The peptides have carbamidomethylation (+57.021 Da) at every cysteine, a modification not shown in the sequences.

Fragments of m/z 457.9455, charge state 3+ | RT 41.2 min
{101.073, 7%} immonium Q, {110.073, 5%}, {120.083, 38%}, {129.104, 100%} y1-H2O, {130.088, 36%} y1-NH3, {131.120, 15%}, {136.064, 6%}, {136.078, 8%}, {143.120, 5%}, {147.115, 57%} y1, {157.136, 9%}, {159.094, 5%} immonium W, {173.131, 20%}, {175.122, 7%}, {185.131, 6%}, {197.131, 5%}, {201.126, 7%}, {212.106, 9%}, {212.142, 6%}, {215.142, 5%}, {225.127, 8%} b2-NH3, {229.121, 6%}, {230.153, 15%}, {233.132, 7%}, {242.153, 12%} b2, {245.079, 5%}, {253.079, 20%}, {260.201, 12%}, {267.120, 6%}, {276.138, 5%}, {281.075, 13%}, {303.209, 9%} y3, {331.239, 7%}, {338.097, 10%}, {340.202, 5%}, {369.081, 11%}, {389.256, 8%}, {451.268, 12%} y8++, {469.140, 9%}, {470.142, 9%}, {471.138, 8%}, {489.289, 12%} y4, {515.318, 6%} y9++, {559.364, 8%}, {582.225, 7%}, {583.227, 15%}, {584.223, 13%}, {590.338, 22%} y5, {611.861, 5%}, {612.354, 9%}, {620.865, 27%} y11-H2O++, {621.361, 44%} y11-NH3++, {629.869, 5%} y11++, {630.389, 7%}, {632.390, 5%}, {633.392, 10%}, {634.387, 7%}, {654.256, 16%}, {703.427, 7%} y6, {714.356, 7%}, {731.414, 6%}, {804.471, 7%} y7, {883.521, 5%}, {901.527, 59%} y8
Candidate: IQTKPTITWGVK
Conf.: confident, 99%
Formula: C64H106N16O17
Calculated mass: 1370.7922 Da
Error: +16.4 ppm
Bonds covered: 10 of 11
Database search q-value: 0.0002
Observed mass: 1370.815 Da
Residues the ladder does not order: G10-V11

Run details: The digesting enzyme was trypsin. Precursors were fragmented using HCD; instrument: Q Exactive HF-X.